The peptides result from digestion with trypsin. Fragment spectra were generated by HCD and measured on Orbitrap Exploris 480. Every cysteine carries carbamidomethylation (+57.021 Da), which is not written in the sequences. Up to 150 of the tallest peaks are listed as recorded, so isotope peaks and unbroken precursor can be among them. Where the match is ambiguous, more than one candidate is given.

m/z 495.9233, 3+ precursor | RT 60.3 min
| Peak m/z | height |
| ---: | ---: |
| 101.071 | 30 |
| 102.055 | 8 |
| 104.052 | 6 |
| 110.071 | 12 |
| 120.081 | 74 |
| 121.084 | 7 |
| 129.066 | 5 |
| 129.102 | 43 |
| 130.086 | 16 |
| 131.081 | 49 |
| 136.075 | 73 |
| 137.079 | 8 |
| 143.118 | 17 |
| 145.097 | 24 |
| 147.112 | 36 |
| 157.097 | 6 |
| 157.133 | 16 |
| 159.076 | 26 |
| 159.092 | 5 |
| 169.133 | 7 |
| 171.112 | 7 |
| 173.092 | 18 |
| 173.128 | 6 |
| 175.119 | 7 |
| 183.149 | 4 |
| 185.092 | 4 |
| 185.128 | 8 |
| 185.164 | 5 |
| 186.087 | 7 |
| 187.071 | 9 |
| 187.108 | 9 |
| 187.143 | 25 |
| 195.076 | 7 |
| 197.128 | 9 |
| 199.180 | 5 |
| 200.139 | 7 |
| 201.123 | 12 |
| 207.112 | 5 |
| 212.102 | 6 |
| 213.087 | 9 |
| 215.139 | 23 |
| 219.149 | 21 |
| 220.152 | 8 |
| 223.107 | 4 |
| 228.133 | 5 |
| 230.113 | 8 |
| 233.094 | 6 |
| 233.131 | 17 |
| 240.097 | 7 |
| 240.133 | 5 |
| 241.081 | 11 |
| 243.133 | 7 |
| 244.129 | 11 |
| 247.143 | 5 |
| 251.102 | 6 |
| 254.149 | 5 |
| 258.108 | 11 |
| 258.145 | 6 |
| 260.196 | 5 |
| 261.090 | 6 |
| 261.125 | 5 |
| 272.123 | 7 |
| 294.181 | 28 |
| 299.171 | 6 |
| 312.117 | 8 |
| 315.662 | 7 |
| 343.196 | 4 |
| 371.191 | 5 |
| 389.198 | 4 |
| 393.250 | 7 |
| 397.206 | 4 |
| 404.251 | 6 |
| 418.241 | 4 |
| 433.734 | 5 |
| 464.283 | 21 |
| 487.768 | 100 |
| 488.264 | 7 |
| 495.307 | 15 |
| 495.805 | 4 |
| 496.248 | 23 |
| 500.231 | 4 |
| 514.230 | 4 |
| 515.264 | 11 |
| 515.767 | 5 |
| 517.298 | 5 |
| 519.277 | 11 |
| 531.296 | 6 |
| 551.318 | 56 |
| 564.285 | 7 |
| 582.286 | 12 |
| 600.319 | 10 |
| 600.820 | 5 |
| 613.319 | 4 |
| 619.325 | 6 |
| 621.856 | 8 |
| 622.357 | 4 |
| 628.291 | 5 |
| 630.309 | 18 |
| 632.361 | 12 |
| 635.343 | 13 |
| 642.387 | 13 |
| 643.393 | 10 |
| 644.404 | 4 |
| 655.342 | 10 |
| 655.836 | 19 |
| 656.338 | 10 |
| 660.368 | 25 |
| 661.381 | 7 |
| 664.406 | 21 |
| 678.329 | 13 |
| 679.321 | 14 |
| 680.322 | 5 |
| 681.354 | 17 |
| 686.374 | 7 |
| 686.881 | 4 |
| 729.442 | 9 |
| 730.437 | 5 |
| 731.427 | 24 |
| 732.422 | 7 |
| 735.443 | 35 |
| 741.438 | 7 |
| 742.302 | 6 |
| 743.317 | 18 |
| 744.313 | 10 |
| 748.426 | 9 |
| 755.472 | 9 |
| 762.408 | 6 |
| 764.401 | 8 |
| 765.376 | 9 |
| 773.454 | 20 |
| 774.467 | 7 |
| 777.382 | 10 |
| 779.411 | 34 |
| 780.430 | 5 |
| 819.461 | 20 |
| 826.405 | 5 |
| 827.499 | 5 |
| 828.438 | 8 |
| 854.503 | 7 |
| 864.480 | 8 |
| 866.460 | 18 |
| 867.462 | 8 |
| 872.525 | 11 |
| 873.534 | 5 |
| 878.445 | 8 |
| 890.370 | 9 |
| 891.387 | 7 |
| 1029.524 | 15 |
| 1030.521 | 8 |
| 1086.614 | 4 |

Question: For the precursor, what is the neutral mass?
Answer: Neutral mass = 3 × (m/z − 1.00728) = 1484.748 Da.

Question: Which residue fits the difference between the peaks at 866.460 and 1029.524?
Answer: The interval measures 163.064 and matches tyrosine (Y), residue mass 163.063.

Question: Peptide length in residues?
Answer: 13 residues in total.

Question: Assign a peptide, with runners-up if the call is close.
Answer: SAQGIYSFIDKEK
Estimated confidence: confident
Not ruled out: none

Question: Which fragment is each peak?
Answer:
- y1, 147.112
- y3, 404.251
- y4, 519.277
- y5, 632.361
- y7, 866.460
- y7²⁺, 433.734
- y8, 1029.524
- y8²⁺, 515.264
- y10²⁺, 600.319
- b2, 159.076
- y1-H2O, 129.102
- y1-NH3, 130.086
- y2-H2O, 258.145
- y6-NH3, 762.408
- y11-H2O²⁺, 655.342
- y11-NH3²⁺, 655.836
- a2, 131.081
- internal QGI, 299.171
- imm. Q, 101.071
- imm. E, 102.055
- imm. F, 120.081
- imm. Y, 136.075
- imm. F isotope, 121.084
- imm. Y isotope, 137.079
- y8²⁺ isotope, 515.767
- y10²⁺ isotope, 600.820
- y11-NH3²⁺ isotope, 656.338
- y7 isotope, 867.462
- y8 isotope, 1030.521
Apparently also in the isolation window: QEALSAVFK [z=2] - b2 258.108, y2 294.181, y3 393.250, y4 464.283, y5 551.318, y6 664.406, y7 735.443, y8 864.480